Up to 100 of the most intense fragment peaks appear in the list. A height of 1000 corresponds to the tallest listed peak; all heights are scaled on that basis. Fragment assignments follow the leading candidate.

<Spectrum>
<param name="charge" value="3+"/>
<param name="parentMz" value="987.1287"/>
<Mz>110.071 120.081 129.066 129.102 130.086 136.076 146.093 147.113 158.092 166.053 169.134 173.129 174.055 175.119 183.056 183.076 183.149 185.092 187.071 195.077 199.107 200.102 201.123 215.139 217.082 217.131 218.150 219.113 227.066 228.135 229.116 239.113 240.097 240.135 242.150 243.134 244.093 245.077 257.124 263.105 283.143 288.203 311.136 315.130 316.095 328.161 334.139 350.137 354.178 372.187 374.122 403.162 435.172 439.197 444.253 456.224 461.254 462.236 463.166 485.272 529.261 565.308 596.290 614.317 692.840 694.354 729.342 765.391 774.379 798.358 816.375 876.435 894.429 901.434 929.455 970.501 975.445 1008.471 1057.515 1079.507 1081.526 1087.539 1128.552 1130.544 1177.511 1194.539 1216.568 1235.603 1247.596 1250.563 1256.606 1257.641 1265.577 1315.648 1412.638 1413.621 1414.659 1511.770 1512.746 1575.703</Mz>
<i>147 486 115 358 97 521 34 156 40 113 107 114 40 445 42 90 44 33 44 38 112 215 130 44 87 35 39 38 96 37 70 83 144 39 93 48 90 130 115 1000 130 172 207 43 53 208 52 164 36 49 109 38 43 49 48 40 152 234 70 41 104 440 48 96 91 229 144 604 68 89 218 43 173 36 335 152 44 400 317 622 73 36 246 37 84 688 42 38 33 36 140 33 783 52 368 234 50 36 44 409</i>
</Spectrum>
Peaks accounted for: 120.081: b(2)-18(2+), 136.076: immonium Y, 158.092: y(1)-17, 173.129: internal SL-28, 175.119: y(1), 187.071: internal AD, 200.102: internal QA, 201.123: internal SL, 215.139: internal LE-28, 217.082: internal ES, 219.113: internal FA, 227.066: internal ED-18, 229.116: internal DL, 240.135: b(2)-17, 242.150: internal LQ, 243.134: internal LE, 244.093: internal QD, 245.077: internal ED, 257.124: internal QQ, 283.143: internal YF-28, 288.203: y(2), 311.136: internal YF, 315.130: internal ANE, 328.161: internal QAQ, 334.139: internal FAD, 354.178: b(3)-18, 372.187: b(3), 439.197: internal QYF, 456.224: b(8)-18(2+), 461.254: y(3)-17, 485.272: b(4), 529.261: b(9)(2+), 565.308: y(4), 614.317: b(5), 692.840: b(12)(2+), 694.354: y(5), 729.342: b(6), 765.391: y(6), 774.379: b(13)(2+), 798.358: b(7)-18, 816.375: b(7), 894.429: y(7), 929.455: b(8), 1008.471: y(8), 1057.515: b(9), 1079.507: y(9), 1128.552: b(10), 1177.511: y(10)-17, 1194.539: y(10), 1256.606: b(11), 1265.577: y(11), 1412.638: y(12), 1575.703: y(13)
Call: KQDLEDSLQAQQYFADANEAESW(+3.99)IR
Confidence: 90%
Other possibilities: nothing close
Theoretical neutral mass: 2958.3632 Da; Mass error: +0.4 ppm; Share of listed intensity explained: 69%; Bond coverage: 21 of 24; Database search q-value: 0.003; Measured neutral mass: 2958.364 Da

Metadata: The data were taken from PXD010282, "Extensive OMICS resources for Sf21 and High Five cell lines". Species listed for the study: Spodoptera frugiperda and Trichoplusia ni. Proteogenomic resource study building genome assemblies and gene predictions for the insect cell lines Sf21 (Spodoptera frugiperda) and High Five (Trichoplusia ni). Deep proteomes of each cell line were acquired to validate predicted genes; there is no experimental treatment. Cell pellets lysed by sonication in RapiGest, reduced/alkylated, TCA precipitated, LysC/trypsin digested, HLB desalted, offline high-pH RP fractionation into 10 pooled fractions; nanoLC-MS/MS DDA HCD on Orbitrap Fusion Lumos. The digestion used trypsin. Multiply charged fragments may be listed at their singly charged m/z, since the data were charge-deconvoluted.